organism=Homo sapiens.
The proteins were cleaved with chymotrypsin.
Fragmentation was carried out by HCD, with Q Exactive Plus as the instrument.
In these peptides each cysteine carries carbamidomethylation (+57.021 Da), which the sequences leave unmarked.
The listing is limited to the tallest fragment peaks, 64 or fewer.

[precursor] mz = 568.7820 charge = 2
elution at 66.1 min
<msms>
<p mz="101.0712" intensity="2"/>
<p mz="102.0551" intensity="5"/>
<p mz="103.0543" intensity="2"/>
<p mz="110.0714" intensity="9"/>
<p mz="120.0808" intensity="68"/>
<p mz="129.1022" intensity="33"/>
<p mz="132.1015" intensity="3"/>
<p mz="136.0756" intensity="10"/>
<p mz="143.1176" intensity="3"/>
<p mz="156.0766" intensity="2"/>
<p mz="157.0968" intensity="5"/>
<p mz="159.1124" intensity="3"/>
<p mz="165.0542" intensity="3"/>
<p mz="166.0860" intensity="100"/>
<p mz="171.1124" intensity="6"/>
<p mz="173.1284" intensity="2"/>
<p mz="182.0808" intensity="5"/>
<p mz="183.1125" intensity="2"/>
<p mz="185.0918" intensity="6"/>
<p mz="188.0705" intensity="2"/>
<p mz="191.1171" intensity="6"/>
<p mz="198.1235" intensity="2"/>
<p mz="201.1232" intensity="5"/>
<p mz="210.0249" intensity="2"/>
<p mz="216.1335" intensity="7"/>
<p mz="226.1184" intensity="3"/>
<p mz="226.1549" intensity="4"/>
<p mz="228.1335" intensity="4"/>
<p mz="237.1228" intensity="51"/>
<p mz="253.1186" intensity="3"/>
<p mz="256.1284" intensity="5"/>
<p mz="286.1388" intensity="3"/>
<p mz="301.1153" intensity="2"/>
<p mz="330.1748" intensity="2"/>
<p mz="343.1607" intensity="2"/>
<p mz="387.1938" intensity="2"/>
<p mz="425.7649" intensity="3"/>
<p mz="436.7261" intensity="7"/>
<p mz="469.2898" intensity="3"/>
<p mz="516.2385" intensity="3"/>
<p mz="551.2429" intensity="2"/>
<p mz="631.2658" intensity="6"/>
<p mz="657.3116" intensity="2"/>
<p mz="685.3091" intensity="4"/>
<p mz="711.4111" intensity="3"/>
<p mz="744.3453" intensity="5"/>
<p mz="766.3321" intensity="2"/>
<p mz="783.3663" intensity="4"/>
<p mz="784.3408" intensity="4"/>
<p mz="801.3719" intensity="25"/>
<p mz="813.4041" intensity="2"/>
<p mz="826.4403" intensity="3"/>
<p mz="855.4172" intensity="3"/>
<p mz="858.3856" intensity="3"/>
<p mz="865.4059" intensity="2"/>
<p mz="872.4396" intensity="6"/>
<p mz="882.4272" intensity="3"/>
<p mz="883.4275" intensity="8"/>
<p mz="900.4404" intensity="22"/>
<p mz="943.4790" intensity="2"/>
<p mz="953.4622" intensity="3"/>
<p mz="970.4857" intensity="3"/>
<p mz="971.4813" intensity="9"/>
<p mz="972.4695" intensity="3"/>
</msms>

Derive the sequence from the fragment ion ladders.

The neutral mass of the precursor (m/z 568.7820, 2+) is 1135.549 Da.

Reading from the N-terminal end, the b series starts at a proton (1.007):
b2 216.1335: +215.1262 = a gap that could be K + S
b3 330.1748: +114.0413 = N
b4 387.1938: +57.0190 = G
b5 516.2385: +129.0447 = E
b6 631.2658: +115.0273 = D
b7 744.3453: +113.0795 = L/I
b8 801.3719: +57.0266 = G
b9 900.4404: +99.0685 = V
b10 971.4813: +71.0409 = A
Gap between the last b ion and the whole peptide (MH+, less water): 147.06 = F

Combined: [215.1262 Da]NGEDLGVAF. These steps give only the mass of each gap. Leu and Ile weigh the same, so both are written L.

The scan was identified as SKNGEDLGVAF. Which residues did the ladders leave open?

- SK: calculated 215.127, observed 215.1262
The whole peptide comes to 1135.551 Da, against 1135.549 measured.

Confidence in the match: 99%
Labelled peaks:
* 102.0551 = imm(E)
* 120.0808 = imm(F)
* 129.1022 = internal GV-CO
* 143.1176 = internal LG-CO
* 157.0968 = internal GV
* 166.0860 = y1
* 171.1124 = internal LG
* 198.1235 = b2-H2O
* 216.1335 = b2
* 228.1335 = internal GVA
* 237.1228 = y2
* 286.1388 = internal DLG
* 301.1153 = internal NGE
* 330.1748 = b3
* 387.1938 = b4
* 516.2385 = b5
* 631.2658 = b6
* 744.3453 = b7
* 783.3663 = b8-H2O
* 784.3408 = b8-NH3
* 801.3719 = b8
* 872.4396 = a9
* 882.4272 = b9-H2O
* 900.4404 = b9
* 943.4790 = a10
* 953.4622 = b10-H2O
* 971.4813 = b10